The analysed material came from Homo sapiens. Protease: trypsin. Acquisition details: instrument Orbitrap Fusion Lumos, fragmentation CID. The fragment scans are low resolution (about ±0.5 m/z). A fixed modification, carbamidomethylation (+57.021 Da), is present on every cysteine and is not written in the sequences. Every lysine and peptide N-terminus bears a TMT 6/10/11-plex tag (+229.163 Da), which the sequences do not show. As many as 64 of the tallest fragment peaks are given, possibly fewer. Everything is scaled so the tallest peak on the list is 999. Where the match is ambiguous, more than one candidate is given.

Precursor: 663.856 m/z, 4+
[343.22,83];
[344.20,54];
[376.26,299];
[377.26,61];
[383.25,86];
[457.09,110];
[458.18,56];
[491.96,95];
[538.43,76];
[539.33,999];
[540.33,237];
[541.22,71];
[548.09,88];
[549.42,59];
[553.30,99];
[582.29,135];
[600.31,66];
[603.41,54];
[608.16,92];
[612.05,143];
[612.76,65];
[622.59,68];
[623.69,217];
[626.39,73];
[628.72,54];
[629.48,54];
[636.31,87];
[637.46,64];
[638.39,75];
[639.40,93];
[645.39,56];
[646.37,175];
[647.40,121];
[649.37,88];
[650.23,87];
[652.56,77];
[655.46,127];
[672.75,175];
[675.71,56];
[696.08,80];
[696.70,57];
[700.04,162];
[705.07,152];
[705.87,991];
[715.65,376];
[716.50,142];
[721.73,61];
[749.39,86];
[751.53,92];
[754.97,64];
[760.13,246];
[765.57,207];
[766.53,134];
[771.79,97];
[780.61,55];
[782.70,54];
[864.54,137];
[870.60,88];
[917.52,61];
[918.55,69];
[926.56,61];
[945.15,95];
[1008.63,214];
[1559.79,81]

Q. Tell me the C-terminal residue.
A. Lysine (K)

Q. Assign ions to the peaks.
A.
- 376.26: y1 +K
- 539.33: y2 +Y
- 638.39: y3 +V
- 548.09: y7²⁺
- 705.07: y10²⁺ +NAE
- 864.54: y13²⁺ +GDF
- 343.22: b1 +I
- 553.30: b3 +PL
- 765.57: b5 +IV
- 491.96: b7²⁺ +CG
- 715.65: b11²⁺
- 749.39: y4-H2O
- 696.08: y10-H2O²⁺
- 377.26: y1 M+1
- 540.33: y2 M+1
- 766.53: b5 M+1

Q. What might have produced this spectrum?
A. IPLIVCGDFNAEPTEEVYK (99%)

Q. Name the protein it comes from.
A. Nocturnin (NOCT, Q9UK39), residues 317 to 335.

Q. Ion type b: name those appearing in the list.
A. b1, b3, b5, b7 and b11.

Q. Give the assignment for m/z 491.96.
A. m/z 491.96 corresponds to b7²⁺, i.e. the first 7 residues (IPLIVCG), charge 2+.